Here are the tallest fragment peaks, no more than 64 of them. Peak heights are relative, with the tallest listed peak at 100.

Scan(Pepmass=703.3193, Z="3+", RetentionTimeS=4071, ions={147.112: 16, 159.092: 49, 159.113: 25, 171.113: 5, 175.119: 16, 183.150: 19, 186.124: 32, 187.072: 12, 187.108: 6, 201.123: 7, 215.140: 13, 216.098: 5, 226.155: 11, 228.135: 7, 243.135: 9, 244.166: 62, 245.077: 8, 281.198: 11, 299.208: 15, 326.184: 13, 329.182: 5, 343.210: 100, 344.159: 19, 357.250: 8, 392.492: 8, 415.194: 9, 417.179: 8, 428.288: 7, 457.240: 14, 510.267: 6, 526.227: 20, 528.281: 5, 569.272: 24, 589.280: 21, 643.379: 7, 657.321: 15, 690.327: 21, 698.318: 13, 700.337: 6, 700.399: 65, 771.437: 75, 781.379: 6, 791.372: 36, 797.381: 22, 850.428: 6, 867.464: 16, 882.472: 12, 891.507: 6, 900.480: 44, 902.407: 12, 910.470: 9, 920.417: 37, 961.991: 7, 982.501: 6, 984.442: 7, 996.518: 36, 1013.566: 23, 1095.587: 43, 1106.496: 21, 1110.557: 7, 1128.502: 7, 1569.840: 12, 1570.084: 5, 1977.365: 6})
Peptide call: GLGEMDGTQLWETTMDPAR
P(correct): 0.99
Elemental formula: C88H138N24O32S2
Theoretical neutral mass: 2106.9350 Da
Matched intensity: 30%
Cleavages seen: 9 of 18
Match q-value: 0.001
Measured neutral mass: 2106.936 Da
Order not fixed by the main ion series: G1-L2, E4-L10, M15-D16, P17-A18
Peak assignments: 343.21 y3, 159.09 imm. W, 920.42 y8, 791.37 y7, 690.33 y6, 589.28 y5, 1106.50 y9, 175.12 y1, 326.18 y3-17, 902.41 y8-18, 417.18 int. WET, 228.14 b3, 984.44 b10-18, 171.11 b2
Likely interfering peptide: GKIPIGWDEVLEAGSQALPK, 3+, precursor 703.39. Ions: 147.11 y1, 186.12 b2, 244.17 y2, 299.21 b3, 357.25 y3, 428.29 y4, 643.38 y6, 700.40 y7, 771.44 y8, 900.48 y9, 996.52 b9, 1013.57 y10, 1095.59 b10

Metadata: Sample conditions: organism: Treponema phagedenis; material: cell pellet. The digesting enzyme was trypsin. What were the spectra measured on? Q Exactive.